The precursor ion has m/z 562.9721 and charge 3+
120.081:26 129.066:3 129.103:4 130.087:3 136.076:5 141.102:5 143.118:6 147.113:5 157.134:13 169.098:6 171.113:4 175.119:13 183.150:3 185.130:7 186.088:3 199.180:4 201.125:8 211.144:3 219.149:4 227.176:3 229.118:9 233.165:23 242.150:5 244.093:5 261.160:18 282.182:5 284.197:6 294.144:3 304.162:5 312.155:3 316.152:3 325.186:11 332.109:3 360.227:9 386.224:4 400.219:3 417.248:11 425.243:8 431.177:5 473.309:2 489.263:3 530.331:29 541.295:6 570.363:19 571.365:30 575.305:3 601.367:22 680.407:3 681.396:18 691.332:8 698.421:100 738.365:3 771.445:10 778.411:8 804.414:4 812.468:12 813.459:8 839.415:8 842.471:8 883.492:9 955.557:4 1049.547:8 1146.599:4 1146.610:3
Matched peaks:
- 175.119: y1 +R
- 304.162: y2 +E
- 417.248: y3 +L
- 530.331: y4 +L
- 601.367: y5 +A
- 698.421: y6 +P
- 812.468: y7 +N
- 261.160: b2 +LF
- 360.227: b3 +V
- 691.332: b6 +ESD
- 804.414: b7 +L
- 400.219: y3-NH3
- 680.407: y6-H2O
- 681.396: y6-NH3
- 778.411: y14-H2O++
- 233.165: a2
- 141.102: PA-CO internal
- 157.134: LA-CO internal
- 169.098: PA internal
- 185.130: LA internal
- 186.088: AN internal
- 199.180: LL-CO internal
- 201.125: VE-CO internal
- 227.176: LL internal
- 229.118: VE internal
- 282.182: PAL internal
- 316.152: VES internal
- 332.109: ESD internal
- 431.177: VESD internal
- 120.081: F immonium
Candidate peptides:
- LFVESDLANPALLER	0.99
Mods: none
Calculated monoisotopic mass: 1685.8988 Da
Explained intensity: 65%
Cleavages seen: 11 of 14
Source protein: Squalene synthase (SMACR_07413, A0A8S8ZKQ9)
Species: Sordaria macrospora
Order not fixed by the main ion series: L1-F2, E4-D6

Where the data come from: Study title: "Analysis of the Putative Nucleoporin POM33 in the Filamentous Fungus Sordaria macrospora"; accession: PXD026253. The origin of the sample is Sordaria macrospora. Sample details: material: mycelium; medium: biomalt maize medium (BMM), liquid; time: 3 days growth; extract: anti-TagRFP-T pulldown, in-gel tryptic digest. Peptides were generated by digestion with trypsin. The instrument used was Q Exactive HF. Peaks come from MaxQuant's processed lists, in which most multiply charged fragments are given as 1+.